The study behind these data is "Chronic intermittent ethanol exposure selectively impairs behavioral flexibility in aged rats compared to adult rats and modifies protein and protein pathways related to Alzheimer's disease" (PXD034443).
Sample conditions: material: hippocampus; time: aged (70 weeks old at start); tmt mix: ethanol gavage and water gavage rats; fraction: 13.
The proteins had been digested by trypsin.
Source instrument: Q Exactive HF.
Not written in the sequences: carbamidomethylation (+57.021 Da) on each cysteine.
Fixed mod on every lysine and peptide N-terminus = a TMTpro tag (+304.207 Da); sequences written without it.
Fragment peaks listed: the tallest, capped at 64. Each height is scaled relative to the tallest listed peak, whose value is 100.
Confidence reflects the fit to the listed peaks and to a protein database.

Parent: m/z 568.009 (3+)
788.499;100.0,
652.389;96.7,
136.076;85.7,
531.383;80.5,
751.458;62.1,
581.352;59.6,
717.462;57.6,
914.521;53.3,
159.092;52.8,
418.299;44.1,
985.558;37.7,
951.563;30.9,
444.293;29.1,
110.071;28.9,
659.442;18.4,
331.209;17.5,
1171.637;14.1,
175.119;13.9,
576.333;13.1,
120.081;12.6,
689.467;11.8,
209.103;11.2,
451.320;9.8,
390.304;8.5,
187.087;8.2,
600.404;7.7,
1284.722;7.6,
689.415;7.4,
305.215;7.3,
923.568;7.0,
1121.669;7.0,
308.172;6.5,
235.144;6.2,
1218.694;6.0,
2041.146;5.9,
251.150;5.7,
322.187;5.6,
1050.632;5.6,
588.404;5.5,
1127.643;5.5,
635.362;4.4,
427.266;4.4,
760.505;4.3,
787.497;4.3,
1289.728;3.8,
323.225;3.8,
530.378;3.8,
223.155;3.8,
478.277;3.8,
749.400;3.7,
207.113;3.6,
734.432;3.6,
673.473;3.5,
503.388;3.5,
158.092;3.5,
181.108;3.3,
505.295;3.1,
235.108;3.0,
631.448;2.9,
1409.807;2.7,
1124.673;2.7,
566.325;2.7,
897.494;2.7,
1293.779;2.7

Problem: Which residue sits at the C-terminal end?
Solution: Arginine, i.e. R.

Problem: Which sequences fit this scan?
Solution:
1. LLWAYVAHLGVR	99%

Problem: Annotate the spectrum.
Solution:
788.499 → b4
652.389 → y6
136.076 → imm. Y
531.383 → b2
751.458 → y7
581.352 → y5
717.462 → b3
914.521 → y8
159.092 → imm. W
418.299 → b1
985.558 → y9
951.563 → b5
444.293 → y4
110.071 → imm. H
331.209 → y3
1171.637 → y10
175.119 → y1
689.467 → a3
209.103 → internal-AH
390.304 → a1
1284.722 → y11
305.215 → intact tag
923.568 → a5
1121.669 → b7
308.172 → internal-VAH
251.150 → internal-HL
322.187 → internal-AHL
1050.632 → b6
635.362 → y6-NH3
427.266 → y4-NH3
760.505 → a4
223.155 → internal-HL-CO
207.113 → internal-AY-CO
734.432 → y7-NH3
503.388 → a2
158.092 → y1-NH3
181.108 → internal-AH-CO
235.108 → internal-AY
897.494 → y8-NH3

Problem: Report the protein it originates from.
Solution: Gap junction protein (Gjc3, F1LPT0), residues 133 to 144; it is shared, with other genes numbering 1.

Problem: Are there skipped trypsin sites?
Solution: Missed cleavages: none.

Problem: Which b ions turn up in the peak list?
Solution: b1, b2, b3, b4, b5, b6 and b7.

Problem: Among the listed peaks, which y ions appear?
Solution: y1, y3, y4, y5, y6, y7, y8, y9, y10 and y11.